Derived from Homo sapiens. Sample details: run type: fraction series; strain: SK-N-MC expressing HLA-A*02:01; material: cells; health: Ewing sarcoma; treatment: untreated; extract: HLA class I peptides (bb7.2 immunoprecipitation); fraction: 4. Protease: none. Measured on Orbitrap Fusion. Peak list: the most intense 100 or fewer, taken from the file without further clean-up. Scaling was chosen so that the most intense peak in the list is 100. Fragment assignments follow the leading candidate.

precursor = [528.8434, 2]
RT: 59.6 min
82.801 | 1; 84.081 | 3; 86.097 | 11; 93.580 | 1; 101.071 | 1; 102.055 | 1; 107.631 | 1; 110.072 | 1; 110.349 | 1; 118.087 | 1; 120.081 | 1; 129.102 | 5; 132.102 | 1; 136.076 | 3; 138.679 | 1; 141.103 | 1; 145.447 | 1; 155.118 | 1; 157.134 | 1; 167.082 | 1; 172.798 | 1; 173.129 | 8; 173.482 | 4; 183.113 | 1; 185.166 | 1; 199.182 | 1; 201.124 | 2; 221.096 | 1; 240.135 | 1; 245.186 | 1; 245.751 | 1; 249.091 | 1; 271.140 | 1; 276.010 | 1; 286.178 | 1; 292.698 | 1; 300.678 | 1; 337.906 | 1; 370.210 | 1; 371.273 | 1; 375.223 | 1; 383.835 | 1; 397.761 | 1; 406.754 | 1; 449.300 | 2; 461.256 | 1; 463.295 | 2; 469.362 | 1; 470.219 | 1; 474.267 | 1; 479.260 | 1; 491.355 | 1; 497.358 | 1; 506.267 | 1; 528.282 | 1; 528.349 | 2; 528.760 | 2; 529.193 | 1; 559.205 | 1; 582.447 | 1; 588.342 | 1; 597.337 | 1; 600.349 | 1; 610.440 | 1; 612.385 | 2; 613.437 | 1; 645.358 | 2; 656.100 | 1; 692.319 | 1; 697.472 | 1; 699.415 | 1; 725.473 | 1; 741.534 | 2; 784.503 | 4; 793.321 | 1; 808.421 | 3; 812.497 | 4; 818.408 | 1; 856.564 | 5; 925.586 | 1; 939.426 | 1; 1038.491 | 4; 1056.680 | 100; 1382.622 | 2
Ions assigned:
y(1): 132.102
y(2): 245.186
y(5): 613.437
y(6): 741.534
y(6)++: 371.273
y(7): 856.564
b(2): 201.124
b(5): 600.349
b(5)++: 300.678
b(6): 699.415
b(7): 812.497
b(7)++: 406.754
b(8): 925.586
b(8)++: 463.295
b(2)-H2O: 183.113
a(2): 173.129
a(7): 784.503
p: 1056.680
internal KRVI: 497.358
imm. K-NH3: 84.081
imm. L/I: 86.097
Candidates, best first:
* SLDKRVILI (prob. 98%)
Modified residues: none; Elemental formula: C48H89N13O13; Theoretical neutral mass: 1055.6703 Da; Error: +1.9 ppm; Cleavages seen: 7 of 8; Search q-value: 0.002; Protein match: M-phase inducer phosphatase 2 (CDC25B, P30305); Observed mass: 1055.672 Da